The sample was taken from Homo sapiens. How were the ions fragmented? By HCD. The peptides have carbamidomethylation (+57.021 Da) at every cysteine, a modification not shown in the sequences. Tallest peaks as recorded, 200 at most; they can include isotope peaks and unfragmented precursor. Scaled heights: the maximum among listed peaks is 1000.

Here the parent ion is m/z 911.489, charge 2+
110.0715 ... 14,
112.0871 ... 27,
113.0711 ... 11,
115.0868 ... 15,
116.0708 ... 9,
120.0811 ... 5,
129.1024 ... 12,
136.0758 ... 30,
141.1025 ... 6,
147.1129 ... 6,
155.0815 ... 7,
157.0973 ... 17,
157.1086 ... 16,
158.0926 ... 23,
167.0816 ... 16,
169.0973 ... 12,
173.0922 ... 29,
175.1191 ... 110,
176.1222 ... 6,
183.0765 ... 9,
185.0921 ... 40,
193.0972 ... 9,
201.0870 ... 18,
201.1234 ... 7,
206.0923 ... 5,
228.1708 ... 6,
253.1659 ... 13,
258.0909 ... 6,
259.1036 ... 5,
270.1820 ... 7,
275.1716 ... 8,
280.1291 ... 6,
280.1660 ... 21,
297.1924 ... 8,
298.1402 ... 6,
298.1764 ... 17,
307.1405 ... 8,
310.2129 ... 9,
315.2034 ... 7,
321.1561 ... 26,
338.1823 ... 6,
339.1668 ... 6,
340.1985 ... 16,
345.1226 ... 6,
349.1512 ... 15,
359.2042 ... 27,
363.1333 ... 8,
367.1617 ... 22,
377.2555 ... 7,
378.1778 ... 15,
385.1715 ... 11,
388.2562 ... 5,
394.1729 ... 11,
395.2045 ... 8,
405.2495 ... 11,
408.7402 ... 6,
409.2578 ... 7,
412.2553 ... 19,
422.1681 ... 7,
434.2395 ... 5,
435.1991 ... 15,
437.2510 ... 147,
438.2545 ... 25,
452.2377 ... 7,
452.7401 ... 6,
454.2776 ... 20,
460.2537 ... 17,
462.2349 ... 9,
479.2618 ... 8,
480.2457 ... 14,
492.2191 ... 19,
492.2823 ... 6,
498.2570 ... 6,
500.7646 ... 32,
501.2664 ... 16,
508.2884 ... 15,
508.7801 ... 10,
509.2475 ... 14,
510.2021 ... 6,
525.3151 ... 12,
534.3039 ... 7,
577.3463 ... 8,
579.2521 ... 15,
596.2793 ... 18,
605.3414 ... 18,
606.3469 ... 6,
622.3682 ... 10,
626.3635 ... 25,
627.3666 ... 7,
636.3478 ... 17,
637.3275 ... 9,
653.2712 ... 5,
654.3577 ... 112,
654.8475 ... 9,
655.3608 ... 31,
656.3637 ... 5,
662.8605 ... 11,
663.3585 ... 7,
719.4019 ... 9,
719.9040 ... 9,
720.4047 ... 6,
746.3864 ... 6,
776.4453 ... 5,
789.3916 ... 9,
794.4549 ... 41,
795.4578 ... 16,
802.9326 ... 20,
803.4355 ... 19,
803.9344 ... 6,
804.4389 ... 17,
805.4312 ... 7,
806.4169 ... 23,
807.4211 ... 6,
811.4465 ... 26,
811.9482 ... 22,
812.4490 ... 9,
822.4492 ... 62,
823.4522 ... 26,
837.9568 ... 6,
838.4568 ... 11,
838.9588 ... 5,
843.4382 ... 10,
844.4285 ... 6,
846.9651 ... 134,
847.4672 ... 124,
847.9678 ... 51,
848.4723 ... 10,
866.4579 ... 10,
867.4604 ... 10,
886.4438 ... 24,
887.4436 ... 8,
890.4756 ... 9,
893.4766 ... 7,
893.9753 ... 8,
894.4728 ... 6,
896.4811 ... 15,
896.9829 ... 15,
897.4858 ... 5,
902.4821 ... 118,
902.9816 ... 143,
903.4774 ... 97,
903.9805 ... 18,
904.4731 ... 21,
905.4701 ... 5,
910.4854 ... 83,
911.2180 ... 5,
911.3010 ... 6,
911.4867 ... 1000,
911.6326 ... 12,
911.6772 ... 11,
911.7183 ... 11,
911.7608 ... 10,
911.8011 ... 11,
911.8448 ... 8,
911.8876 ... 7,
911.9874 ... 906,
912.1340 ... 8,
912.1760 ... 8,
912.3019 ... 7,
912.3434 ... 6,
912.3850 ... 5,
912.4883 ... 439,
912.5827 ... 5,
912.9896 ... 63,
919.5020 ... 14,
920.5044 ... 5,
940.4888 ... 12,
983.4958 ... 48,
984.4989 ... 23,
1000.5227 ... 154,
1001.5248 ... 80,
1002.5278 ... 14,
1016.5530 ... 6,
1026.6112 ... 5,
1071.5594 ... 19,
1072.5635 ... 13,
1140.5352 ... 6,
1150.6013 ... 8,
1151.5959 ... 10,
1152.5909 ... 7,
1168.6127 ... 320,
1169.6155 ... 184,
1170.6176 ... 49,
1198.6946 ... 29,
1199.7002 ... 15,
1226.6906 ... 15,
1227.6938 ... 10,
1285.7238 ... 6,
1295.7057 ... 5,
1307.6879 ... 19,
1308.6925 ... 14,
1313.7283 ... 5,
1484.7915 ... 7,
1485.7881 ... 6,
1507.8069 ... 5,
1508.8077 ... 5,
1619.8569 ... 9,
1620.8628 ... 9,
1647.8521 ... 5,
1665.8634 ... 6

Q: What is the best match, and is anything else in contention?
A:
#1 EAPSLRPAPPPISGGGYR (0.99)

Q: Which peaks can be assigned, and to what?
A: 112.09 is imm R-NH3, 136.08 is imm Y, 141.10 is internal-AP-CO, 157.10 is internal-PS-CO, 157.11 is y1-H2O, 158.09 is y1-NH3, 167.08 is internal-PS-H2O, 169.10 is internal-AP, 173.09 is a2, 175.12 is y1, 176.12 is y1 isotope, 183.08 is b2-H2O, 185.09 is internal-PS, 201.09 is b2, 201.12 is internal-SL, 259.10 is internal-SGGG, 280.13 is b3-H2O, 280.17 is internal-PSL-H2O, 298.14 is b3, 298.18 is internal-PSL, 321.16 is y2-NH3, 338.18 is y2, 367.16 is b4-H2O, 378.18 is y3-NH3, 385.17 is b4, 395.20 is y3, 405.25 is internal-PPPI, 435.20 is y4-NH3, 452.24 is y9^2, 452.74 is y9^2 isotope, 454.28 is internal-PSLR, 460.25 is b9^2, 480.25 is b5-H2O, 492.22 is y5-NH3, 492.28 is internal-PPPIS, 498.26 is b5, 500.76 is y10^2, 501.27 is y10^2 isotope, 508.78 is b10^2, 509.25 is y5, 579.25 is y6-NH3, 596.28 is y6, 605.34 is b12-NH3^2, 622.37 is internal-PSLRPA, 626.36 is a6, 627.37 is a6 isotope, 636.35 is b6-H2O, 637.33 is b6-NH3, 654.36 is b6, 655.36 is b6 isotope, 656.36 is b6 2nd isotope, 662.86 is y13^2, 663.36 is y13^2 isotope, 719.40 is y14^2, 719.90 is y14^2 isotope, 720.40 is y14^2 2nd isotope, 789.39 is y8-NH3, 794.45 is a8, 795.46 is a8 isotope, 802.93 is y16-NH3^2, 803.44 is y16-NH3^2 isotope, 803.93 is y16-NH3^2 2nd isotope, 806.42 is y8, 807.42 is y8 isotope, 811.45 is y16^2, 811.95 is y16^2 isotope, 812.45 is y16^2 2nd isotope, 822.45 is b8, 823.45 is b8 isotope, 837.96 is y17-H2O^2, 838.46 is y17-NH3^2, 838.96 is y17-NH3^2 isotope, 846.97 is y17^2, 847.47 is y17^2 isotope, 847.97 is y17^2 2nd isotope, 848.47 is y17^2 3rd isotope, 886.44 is y9-NH3, 887.44 is y9-NH3 isotope, 902.48 is prec-H2O^2, 902.98 is prec-H2O^2 isotope, 903.48 is prec-H2O^2 2nd isotope, 903.98 is prec-H2O^2 3rd isotope, 911.49 is prec^2, 919.50 is b9, 920.50 is b9 isotope, 983.50 is y10-NH3, 984.50 is y10-NH3 isotope, 1000.52 is y10, 1001.52 is y10 isotope, 1002.53 is y10 2nd isotope, 1016.55 is b10, 1071.56 is y11, 1072.56 is y11 isotope, 1150.60 is y12-H2O, 1151.60 is y12-NH3, 1152.59 is y12-NH3 isotope, 1168.61 is y12, 1169.62 is y12 isotope, 1170.62 is y12 2nd isotope, 1198.69 is a12, 1199.70 is a12 isotope, 1226.69 is b12, 1227.69 is b12 isotope, 1285.72 is a13, 1295.71 is b13-H2O, 1307.69 is y13-NH3, 1308.69 is y13-NH3 isotope, 1313.73 is b13, 1484.79 is b16, 1485.79 is b16 isotope, 1507.81 is y15-NH3, 1508.81 is y15-NH3 isotope, 1619.86 is a17, 1620.86 is a17 isotope, 1647.85 is b17

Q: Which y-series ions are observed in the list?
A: y1, y2, y3, y5, y6, y8, y9, y10, y11, y12, y13, y14, y16 and y17.

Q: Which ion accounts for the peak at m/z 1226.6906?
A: The peak at m/z 1226.6906 comes from b12, that is, the first 12 residues (EAPSLRPAPPPI), charge 1+.

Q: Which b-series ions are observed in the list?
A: b2, b3, b4, b5, b6, b8, b9, b10, b12, b13, b16 and b17.